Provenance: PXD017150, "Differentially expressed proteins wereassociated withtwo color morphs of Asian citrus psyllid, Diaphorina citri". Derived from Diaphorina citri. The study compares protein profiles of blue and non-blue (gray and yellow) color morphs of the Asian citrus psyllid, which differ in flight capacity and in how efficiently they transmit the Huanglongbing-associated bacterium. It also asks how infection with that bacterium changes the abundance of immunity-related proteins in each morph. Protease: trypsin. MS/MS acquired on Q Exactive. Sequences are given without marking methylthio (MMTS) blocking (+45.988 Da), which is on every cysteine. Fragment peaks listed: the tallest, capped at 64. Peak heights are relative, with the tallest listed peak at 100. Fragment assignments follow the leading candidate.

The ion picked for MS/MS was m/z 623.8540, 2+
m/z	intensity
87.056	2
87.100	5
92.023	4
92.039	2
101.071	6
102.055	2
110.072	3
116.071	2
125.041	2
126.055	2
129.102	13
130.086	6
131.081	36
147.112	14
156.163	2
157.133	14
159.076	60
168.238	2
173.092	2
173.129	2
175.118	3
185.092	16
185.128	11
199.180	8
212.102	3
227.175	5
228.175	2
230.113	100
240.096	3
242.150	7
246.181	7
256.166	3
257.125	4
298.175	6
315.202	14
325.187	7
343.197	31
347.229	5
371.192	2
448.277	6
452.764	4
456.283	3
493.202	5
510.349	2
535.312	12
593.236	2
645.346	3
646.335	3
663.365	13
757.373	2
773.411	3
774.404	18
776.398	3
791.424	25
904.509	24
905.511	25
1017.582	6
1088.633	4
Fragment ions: 147.112: y1, 246.181: y2, 347.229: y3, 448.277: y4, 535.312: y5, 663.365: y6, 791.424: y7, 904.509: y8, 452.764: y8++, 1017.582: y9, 1088.633: y10, 159.076: b2, 230.113: b3, 343.197: b4, 456.283: b5, 129.102: y1-H2O, 130.086: y1-NH3, 646.335: y6-NH3, 773.411: y7-H2O, 774.404: y7-NH3, 212.102: b3-H2O, 325.187: b4-H2O, 131.081: a2, 315.202: a4, 157.133: int AL-CO, 185.128: int AL, 199.180: int LI-CO, 227.175: int LI, 242.150: int IQ, 256.166: int AAL, 257.125: int QQ, 101.071: immonium Q, 905.511: y8 iso1
Putative peptide: SAALIQQSTTVK
Confidence in the match: 99%
Other contenders: nothing close
Modifications: none | Precursor mass error: +0.5 ppm | Bonds covered: 10 of 11 | Neutral mass: 1245.693 Da | Stretches of unproven order: S1-A2